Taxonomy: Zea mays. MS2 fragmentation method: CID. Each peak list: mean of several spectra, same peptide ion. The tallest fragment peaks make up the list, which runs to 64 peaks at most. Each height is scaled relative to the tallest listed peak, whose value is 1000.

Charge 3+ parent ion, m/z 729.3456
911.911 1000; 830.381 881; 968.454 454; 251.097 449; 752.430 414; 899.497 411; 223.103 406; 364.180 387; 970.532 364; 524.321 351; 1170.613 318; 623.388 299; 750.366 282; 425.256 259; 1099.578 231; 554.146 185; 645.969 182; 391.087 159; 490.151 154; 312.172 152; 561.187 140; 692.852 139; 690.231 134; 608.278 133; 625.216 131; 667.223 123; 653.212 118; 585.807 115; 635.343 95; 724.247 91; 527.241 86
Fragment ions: y2 at 312.172, y3 at 425.256, y4 at 524.321, y5 at 623.388, y6 at 752.430, y7 at 899.497, y8 at 970.532, y9 at 1099.578, y10 at 1170.613, y10(2+) at 585.807, y11(2+) at 635.343, y12(2+) at 692.852, y13(2+) at 750.366, y14(2+) at 830.381, y15(2+) at 911.911, y15(3+) at 608.278, y16(2+) at 968.454, y16(3+) at 645.969, b2 at 251.097, b3 at 364.180, b4 at 527.241, a2 at 223.103, internal-C[Carbamidomethyl]DD at 391.087, internal-C[Carbamidomethyl]DDV at 490.151, internal-YC[Carbamidomethyl]DD at 554.146
What it could be:
  SYLYC[Carbamidomethyl]DDVAEAFEVVLHR (confidence 99%)
Modified residues: carbamidomethylation on C5
Calculated monoisotopic mass: 2185.0150 Da
Cleavages seen: 15 of 17